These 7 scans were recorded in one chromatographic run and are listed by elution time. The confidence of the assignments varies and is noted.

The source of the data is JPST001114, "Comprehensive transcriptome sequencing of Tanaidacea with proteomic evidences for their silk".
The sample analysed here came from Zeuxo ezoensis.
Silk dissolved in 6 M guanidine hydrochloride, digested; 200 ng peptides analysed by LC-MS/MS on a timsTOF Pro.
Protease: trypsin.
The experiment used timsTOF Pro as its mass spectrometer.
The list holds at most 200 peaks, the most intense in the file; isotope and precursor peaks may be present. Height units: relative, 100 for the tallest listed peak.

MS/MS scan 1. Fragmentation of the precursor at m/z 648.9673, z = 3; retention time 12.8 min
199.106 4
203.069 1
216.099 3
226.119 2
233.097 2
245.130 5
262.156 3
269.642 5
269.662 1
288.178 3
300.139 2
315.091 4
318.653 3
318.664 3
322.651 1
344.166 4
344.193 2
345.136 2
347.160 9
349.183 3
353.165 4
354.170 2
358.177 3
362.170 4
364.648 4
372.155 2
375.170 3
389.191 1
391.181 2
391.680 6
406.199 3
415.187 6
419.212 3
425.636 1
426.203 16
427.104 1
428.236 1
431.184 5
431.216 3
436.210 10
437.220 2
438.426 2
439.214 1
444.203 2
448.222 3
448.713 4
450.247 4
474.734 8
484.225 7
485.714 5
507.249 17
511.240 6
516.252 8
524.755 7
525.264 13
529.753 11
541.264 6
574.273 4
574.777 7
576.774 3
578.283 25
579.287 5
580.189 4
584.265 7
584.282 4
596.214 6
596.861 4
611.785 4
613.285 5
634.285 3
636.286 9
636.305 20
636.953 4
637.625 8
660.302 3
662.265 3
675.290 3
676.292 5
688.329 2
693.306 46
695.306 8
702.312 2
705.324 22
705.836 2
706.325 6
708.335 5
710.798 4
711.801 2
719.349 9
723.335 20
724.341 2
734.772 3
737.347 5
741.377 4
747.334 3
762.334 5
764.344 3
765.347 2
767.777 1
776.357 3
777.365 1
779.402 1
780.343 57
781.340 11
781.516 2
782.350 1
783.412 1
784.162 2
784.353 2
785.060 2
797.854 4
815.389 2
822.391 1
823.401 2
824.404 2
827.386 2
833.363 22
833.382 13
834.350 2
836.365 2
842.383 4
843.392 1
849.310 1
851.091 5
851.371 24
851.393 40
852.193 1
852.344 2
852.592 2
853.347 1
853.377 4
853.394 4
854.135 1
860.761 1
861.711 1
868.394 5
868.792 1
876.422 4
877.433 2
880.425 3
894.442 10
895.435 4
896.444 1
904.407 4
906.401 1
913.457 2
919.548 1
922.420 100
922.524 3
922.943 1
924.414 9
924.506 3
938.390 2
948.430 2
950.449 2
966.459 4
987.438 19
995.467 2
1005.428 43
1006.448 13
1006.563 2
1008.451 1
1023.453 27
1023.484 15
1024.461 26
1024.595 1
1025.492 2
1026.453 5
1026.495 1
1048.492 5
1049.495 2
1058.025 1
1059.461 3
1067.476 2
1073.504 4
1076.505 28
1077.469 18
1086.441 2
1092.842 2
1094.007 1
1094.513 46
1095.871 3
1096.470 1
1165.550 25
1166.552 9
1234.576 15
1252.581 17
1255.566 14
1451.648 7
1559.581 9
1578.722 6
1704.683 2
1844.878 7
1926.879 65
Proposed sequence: SRAYSASQATAASN(deam)AASSSR - almost certain
Chemical formula: C76H125N27O33
Calculated mass: 1943.8933 Da
Explained intensity: 56%
Bond coverage: 13 of 19
Labelled peaks:
m/z 922.420: b9
m/z 780.343: y8
m/z 693.306: y7
m/z 1094.513: b11
m/z 851.393: b8
m/z 1076.505: b11-H2O
m/z 1023.453: y11
m/z 1024.461: y11 13C
m/z 578.283: y6
m/z 1165.550: b12
m/z 851.371: y9
m/z 833.363: y9-H2O
m/z 705.324: b7-H2O
m/z 636.305: b6
m/z 723.335: b7
m/z 1077.469: y12-NH3
m/z 507.249: y5
m/z 1252.581: b13
m/z 426.203: b8++
m/z 1234.576: b13-H2O
m/z 1023.484: b10
m/z 1006.448: b10-NH3
m/z 833.382: b8-H2O
m/z 781.340: y8 13C
m/z 436.210: y4
m/z 1166.552: b12 13C
m/z 347.160: y7++
m/z 574.777: b12-NH3++
m/z 1578.722: b17-H2O
m/z 706.325: b7-H2O 13C
m/z 579.287: y6 13C
m/z 676.292: y7-NH3
m/z 762.334: y8-H2O
m/z 353.165: b7-H2O++
m/z 362.170: b7++
m/z 574.273: b12-H2O++
m/z 611.785: y13++
m/z 842.383: b18++
m/z 904.407: y10-H2O
m/z 675.290: y7-H2O
m/z 318.653: b6++
m/z 349.183: y3
m/z 823.401: a8
m/z 724.341: b7 13C
m/z 824.404: a8 13C
m/z 345.136: internal AASN(deam)
m/z 834.350: y9-NH3
m/z 782.350: y8 13C2

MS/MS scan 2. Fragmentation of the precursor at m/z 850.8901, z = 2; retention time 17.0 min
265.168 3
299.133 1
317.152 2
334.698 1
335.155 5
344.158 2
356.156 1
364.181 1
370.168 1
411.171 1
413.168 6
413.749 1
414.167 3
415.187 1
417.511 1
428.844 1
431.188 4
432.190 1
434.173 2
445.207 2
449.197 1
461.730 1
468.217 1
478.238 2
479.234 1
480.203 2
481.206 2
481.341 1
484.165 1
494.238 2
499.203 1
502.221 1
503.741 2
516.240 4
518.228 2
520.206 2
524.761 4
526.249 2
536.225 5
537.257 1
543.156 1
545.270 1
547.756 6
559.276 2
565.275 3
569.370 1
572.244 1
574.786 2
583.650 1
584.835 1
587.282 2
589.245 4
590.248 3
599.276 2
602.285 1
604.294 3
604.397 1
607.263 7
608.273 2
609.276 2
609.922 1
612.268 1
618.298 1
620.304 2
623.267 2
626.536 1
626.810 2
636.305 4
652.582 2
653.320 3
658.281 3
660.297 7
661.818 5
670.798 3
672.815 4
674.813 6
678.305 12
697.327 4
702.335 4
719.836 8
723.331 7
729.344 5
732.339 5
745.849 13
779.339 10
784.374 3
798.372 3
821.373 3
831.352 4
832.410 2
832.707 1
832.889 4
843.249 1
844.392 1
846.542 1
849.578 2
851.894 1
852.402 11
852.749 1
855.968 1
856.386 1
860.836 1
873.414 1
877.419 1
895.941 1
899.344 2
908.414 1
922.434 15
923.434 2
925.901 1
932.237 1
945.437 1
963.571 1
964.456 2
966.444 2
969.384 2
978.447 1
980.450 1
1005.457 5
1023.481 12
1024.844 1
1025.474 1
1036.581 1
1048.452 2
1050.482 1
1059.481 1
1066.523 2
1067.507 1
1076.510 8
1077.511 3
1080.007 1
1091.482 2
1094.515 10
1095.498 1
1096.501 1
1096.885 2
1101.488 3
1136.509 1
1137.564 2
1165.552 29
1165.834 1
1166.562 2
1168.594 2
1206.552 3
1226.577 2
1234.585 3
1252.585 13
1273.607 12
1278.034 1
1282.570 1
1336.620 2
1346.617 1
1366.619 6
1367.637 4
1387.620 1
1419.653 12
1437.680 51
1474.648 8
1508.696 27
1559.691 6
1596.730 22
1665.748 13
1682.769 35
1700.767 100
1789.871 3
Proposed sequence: SRAYSASQATAASNAASS - almost certain
Chemical formula: C67H109N23O29
Calculated mass: 1699.7762 Da
Explained intensity: 61%
Bond coverage: 13 of 17
Labelled peaks:
m/z 1700.767: prec
m/z 1437.680: b15
m/z 1165.552: b12
m/z 1508.696: b16
m/z 1596.730: y17-NH3
m/z 922.434: b9
m/z 745.849: b16-H2O++
m/z 1252.585: b13
m/z 1023.481: b10
m/z 678.305: y8
m/z 1419.653: b15-H2O
m/z 779.339: y9
m/z 1094.515: b11
m/z 1076.510: b11-H2O
m/z 660.297: y8-H2O
m/z 723.331: b7
m/z 607.263: y7
m/z 674.813: b14-H2O++
m/z 1366.619: b14
m/z 547.756: b11++
m/z 536.225: y6
m/z 335.155: y4
m/z 1005.457: b10-H2O
m/z 636.305: b6
m/z 589.245: y7-H2O
m/z 431.188: y5-H2O
m/z 1234.585: b13-H2O
m/z 1077.511: b11-H2O 13C
m/z 565.275: b5
m/z 798.372: b17++
m/z 590.248: y7-H2O 13C
m/z 923.434: b9 13C
m/z 1166.562: b12 13C
m/z 503.741: b10-NH3++
m/z 1137.564: a12
m/z 518.228: y6-H2O
m/z 478.238: b4
m/z 1048.452: y12-NH3
m/z 1066.523: a11
m/z 626.810: b13++
m/z 461.730: b9++
m/z 432.190: y5-H2O 13C
m/z 978.447: y11
m/z 1136.509: y13
m/z 618.298: b6-H2O
m/z 449.197: y5

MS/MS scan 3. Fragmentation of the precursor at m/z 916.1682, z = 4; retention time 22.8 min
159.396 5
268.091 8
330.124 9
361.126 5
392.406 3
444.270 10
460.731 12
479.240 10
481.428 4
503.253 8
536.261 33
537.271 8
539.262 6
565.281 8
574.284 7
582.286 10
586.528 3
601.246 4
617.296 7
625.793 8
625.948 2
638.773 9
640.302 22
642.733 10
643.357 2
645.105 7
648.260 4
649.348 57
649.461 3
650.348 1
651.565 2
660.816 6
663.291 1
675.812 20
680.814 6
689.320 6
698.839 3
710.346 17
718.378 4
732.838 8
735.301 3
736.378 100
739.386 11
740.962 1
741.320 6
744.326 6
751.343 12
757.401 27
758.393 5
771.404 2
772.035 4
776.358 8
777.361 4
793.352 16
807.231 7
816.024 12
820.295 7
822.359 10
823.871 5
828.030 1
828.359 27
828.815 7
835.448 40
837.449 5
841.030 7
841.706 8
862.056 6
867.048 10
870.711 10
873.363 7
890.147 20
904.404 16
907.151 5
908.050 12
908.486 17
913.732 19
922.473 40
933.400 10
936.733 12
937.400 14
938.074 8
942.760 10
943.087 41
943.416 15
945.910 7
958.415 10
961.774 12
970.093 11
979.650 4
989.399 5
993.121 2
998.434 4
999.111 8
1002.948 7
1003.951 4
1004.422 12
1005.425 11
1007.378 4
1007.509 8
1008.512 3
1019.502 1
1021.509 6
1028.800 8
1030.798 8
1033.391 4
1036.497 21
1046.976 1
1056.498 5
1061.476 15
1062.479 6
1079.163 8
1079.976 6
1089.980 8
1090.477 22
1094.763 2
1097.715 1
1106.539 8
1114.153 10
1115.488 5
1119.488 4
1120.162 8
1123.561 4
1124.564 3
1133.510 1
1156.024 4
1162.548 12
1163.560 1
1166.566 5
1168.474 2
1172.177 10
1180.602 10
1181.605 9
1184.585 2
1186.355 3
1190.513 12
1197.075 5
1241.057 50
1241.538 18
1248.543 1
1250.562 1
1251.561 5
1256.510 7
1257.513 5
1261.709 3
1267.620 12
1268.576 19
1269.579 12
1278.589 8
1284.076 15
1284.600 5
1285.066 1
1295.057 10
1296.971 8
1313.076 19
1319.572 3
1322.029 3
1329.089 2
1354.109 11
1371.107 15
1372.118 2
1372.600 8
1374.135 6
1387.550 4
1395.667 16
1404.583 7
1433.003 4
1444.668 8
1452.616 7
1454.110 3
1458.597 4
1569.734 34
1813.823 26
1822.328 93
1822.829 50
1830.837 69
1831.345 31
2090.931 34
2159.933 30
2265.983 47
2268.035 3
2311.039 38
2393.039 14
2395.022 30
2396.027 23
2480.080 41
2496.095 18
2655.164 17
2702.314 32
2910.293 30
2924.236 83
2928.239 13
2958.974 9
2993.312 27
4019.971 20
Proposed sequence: RLSGGSAQYSSANANSGSHATSSSQSGSNSVSLGSSASK selected as M+1 - almost certain
Chemical formula: C143H234N50O63
Calculated mass: 3659.6644 Da
Explained intensity: 42%
Bond coverage: 26 of 38
Labelled peaks:
m/z 736.378: y8
m/z 1830.837: prec++
m/z 649.348: y7
m/z 1241.057: b26++
m/z 2265.983: b24
m/z 943.087: b30+++ 13C
m/z 922.473: y10
m/z 835.448: y9
m/z 2311.039: y25
m/z 1569.734: y17
m/z 536.261: y6
m/z 1831.345: prec++ 13C
m/z 757.401: b8
m/z 640.302: b13++
m/z 1090.477: b35+++
m/z 675.812: b14++
m/z 1313.076: b28++
m/z 913.732: b29+++
m/z 2496.095: y27
m/z 1395.667: y15
m/z 1061.476: b34+++
m/z 1371.107: y30++
m/z 943.416: b30+++ 13C2
m/z 1284.076: y28++
m/z 1162.548: y13-H2O
m/z 460.731: b9++
m/z 1267.620: y14
m/z 739.386: b8-H2O
m/z 479.240: y5
m/z 1172.177: b38+++
m/z 942.760: b30+++
m/z 1180.602: y13
m/z 582.286: y13-NH3++
m/z 1181.605: y13 13C
m/z 625.793: y14-NH3++
m/z 732.838: b15++
m/z 1089.980: b23++
m/z 1106.539: y12-NH3
m/z 776.358: b16++
m/z 1007.509: b10
m/z 574.284: b12-H2O++
m/z 1452.616: y31++
m/z 1404.583: b30-H2O++
m/z 1002.948: b21++
m/z 689.320: y15-H2O++
m/z 1251.561: y14-NH3 13C
m/z 1119.488: b36+++
m/z 1123.561: y12
m/z 1156.024: y25++
m/z 718.378: y8-H2O
m/z 1454.110: b31-H2O++
m/z 1124.564: y12 13C
m/z 1008.512: b10 13C
m/z 1046.976: y23-NH3++
m/z 1163.560: y13-H2O 13C
m/z 1248.543: y27++
m/z 1250.562: y14-NH3
m/z 1019.502: y11-NH3
m/z 1133.510: b24++
m/z 650.348: y7 13C

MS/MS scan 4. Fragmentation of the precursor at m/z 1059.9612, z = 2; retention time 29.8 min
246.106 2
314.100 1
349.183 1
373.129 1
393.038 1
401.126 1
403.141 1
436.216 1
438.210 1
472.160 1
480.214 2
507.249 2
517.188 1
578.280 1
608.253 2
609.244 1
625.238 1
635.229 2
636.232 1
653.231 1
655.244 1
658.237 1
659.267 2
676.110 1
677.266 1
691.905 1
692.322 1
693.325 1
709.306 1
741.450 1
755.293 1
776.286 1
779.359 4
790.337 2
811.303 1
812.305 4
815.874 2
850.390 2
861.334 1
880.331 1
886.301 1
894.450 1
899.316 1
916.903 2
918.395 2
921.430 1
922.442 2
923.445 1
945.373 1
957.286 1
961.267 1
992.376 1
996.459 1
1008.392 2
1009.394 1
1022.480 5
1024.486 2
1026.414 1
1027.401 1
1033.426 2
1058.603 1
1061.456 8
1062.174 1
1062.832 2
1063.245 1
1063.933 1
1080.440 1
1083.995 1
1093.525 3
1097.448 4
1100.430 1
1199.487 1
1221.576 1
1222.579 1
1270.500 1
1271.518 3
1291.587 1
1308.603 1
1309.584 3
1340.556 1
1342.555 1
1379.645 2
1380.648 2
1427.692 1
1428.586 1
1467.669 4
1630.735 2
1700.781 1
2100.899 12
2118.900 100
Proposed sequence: SN(deam)SEAYSASQATAASNAASSSR - highly likely
Chemical formula: C82H131N27O39
Calculated mass: 2117.9097 Da
Explained intensity: 62%
Bond coverage: 15 of 21
Labelled peaks:
m/z 2118.900: prec
m/z 1022.480: y11
m/z 1097.448: b11
m/z 779.359: y8
m/z 1093.525: y12
m/z 1008.392: b10-H2O
m/z 850.390: y9
m/z 1380.648: y15 13C
m/z 635.229: b6-H2O
m/z 1379.645: y15
m/z 507.249: y5
m/z 472.160: b5-H2O
m/z 692.322: y7
m/z 1026.414: b10
m/z 811.303: b8
m/z 436.216: y4
m/z 1700.781: y18
m/z 349.183: y3
m/z 636.232: b6-H2O 13C
m/z 653.231: b6
m/z 401.126: b4-H2O
m/z 693.325: y7 13C
m/z 1221.576: y13
m/z 578.280: y6
m/z 1308.603: y14
m/z 1291.587: y14-NH3
m/z 921.430: y10
m/z 1222.579: y13 13C
m/z 1009.394: b10-H2O 13C
m/z 1340.556: b14
m/z 880.331: b9-H2O

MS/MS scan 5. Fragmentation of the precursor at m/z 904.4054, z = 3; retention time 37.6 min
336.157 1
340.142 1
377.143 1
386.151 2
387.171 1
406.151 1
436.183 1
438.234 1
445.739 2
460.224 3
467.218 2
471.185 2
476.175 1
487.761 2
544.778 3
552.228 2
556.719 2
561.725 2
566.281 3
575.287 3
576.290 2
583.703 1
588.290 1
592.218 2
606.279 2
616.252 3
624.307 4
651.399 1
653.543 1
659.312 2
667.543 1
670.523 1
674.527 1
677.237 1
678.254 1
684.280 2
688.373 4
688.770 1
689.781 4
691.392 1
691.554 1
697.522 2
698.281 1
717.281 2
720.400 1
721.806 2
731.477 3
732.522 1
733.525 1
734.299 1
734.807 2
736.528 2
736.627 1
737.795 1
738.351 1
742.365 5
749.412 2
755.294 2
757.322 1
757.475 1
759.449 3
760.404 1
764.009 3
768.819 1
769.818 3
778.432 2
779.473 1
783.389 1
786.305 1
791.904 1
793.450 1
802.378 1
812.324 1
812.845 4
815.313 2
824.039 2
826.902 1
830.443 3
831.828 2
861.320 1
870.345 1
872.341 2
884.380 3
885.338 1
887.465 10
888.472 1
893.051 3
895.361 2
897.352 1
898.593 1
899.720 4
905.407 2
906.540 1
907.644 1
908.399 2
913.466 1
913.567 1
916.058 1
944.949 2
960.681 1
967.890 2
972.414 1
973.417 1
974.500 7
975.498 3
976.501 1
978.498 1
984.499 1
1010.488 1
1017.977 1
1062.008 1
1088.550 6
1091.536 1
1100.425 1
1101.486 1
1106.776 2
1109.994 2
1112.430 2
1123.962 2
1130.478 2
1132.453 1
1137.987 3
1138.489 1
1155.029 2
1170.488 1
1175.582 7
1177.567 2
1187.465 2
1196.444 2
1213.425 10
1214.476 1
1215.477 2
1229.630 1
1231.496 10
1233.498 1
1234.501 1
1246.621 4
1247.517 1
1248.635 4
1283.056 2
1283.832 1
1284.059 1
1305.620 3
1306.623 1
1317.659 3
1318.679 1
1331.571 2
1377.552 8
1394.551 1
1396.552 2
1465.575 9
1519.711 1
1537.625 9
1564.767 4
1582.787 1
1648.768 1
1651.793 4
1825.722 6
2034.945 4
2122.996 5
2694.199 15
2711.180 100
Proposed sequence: SNGYAN(-nh3)SHASSATYAASNSGAALHGYAK - about even; else SN(-nh3)GYANSHASSATYAASNSGAALHGYAK - less likely
The doubt is over which residue is modified.
Labelled peaks (first sequence):
m/z 2711.180: prec
m/z 1231.496: b13
m/z 887.465: y9
m/z 1465.575: b15
m/z 1377.552: b14-NH3
m/z 974.500: y10
m/z 1175.582: y12
m/z 1088.550: y11
m/z 1246.621: y13
m/z 688.373: y6
m/z 1564.767: y16-NH3
m/z 2034.945: y21
m/z 544.778: y11++
m/z 830.443: y8
m/z 575.287: y5
m/z 975.498: y10 13C
m/z 616.252: b13++
m/z 1317.659: y14
m/z 1283.056: b27++
m/z 556.719: b12-H2O++
m/z 1112.430: b12-H2O
m/z 967.890: b21-H2O++
m/z 576.290: y5 13C
m/z 1109.994: y23++
m/z 487.761: y10++
m/z 588.290: y12++
m/z 1247.517: b26++
m/z 888.472: y9 13C
m/z 1101.486: y23-NH3++
m/z 768.819: b16++
m/z 976.501: y10 13C2
m/z 476.175: b5-NH3
m/z 812.324: b17++
m/z 438.234: y4
m/z 1394.551: b14
m/z 677.237: b7
m/z 885.338: b9
m/z 826.902: y17++
m/z 688.770: b14-H2O++
m/z 1017.977: y21++
m/z 1214.476: b13-NH3

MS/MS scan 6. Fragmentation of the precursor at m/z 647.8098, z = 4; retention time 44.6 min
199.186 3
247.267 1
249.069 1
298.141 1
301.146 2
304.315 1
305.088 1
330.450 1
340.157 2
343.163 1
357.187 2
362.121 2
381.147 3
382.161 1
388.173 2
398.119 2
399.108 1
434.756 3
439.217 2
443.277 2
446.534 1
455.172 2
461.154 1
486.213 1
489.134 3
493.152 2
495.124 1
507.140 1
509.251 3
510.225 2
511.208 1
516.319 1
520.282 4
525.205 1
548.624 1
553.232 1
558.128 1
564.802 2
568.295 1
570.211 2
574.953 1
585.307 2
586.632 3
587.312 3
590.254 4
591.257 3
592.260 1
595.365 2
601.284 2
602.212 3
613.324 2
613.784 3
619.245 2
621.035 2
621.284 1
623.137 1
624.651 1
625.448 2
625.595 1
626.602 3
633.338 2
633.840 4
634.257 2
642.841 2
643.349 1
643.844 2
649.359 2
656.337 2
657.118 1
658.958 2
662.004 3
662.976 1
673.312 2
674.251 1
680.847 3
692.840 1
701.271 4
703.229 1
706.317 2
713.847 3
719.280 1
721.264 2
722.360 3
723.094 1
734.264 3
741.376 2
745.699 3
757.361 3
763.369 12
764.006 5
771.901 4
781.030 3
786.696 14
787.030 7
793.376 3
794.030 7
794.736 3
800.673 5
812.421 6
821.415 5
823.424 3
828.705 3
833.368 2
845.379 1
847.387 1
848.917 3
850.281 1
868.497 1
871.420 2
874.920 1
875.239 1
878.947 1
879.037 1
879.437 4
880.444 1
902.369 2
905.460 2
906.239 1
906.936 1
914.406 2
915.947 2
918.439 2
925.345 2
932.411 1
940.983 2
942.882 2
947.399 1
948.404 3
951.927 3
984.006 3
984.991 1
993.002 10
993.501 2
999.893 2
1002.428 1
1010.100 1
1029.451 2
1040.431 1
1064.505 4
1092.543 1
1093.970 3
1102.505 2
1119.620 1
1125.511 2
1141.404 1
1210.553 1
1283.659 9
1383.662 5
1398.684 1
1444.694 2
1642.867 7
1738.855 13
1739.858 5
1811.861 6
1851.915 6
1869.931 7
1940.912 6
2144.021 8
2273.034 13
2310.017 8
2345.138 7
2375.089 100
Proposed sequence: (cam)-GVSGSC(cam)NIDVVC(cam)PEGDGRRDIIR - more likely than not
Labelled peaks:
m/z 2375.089: y21
m/z 1738.855: y15-H2O
m/z 763.369: y20+++
m/z 1283.659: y11
m/z 2144.021: y18
m/z 1869.931: y16
m/z 1851.915: y16-H2O
m/z 812.421: y14-H2O++
m/z 821.415: y14++
m/z 1739.858: y15-H2O 13C
m/z 771.901: y13++
m/z 633.840: y11-NH3++
m/z 520.282: y9-H2O++
m/z 701.271: b7-H2O
m/z 713.847: y12-NH3++
m/z 662.004: y17+++
m/z 434.756: y7-NH3++
m/z 722.360: y12++
m/z 984.006: y17-NH3++
m/z 1029.451: b10-NH3
m/z 301.146: b3
m/z 633.338: y11-H2O++
m/z 443.277: y7++
m/z 585.307: y10-NH3++
m/z 340.157: b4-H2O
m/z 516.319: y4
m/z 719.280: b7
m/z 878.947: y15++
m/z 947.399: b9
m/z 305.088: internal GSC(cam)
m/z 868.497: y7-NH3

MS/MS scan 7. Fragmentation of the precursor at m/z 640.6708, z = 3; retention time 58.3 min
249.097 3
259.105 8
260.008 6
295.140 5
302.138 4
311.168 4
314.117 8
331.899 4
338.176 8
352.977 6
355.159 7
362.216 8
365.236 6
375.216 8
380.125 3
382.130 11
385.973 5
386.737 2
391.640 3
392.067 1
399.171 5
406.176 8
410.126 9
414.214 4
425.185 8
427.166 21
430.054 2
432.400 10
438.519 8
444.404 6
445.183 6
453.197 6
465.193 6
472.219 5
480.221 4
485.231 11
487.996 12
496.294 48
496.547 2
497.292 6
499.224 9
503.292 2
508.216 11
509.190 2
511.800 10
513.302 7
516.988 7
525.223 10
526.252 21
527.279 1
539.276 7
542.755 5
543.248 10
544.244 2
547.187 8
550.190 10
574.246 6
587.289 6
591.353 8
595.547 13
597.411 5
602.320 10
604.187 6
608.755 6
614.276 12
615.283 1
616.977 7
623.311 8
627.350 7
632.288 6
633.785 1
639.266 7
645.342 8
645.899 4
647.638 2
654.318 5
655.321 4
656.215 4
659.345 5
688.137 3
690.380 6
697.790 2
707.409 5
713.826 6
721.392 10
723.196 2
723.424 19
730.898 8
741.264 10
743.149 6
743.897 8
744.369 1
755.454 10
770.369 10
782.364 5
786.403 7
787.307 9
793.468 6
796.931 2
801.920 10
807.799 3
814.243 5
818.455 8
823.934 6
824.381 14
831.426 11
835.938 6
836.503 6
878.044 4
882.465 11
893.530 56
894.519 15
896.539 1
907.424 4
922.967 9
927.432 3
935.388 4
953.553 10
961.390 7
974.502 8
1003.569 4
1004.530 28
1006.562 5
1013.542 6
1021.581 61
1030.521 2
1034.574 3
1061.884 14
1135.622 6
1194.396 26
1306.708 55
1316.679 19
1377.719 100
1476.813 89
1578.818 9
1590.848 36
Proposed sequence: SGNANVAGDIQGLNIHLAR - almost certain
Chemical formula: C80H134N28O27
Calculated mass: 1918.9973 Da
Explained intensity: 31%
Bond coverage: 10 of 18
Labelled peaks:
m/z 1476.813: y14
m/z 1021.581: y9
m/z 893.530: y8
m/z 1306.708: y12
m/z 496.294: y4
m/z 1590.848: y15
m/z 723.424: y6
m/z 614.276: b7
m/z 543.248: b6
m/z 645.342: y12-NH3++
m/z 259.105: b3
m/z 362.216: y6++
m/z 836.503: y7
m/z 615.283: b7 13C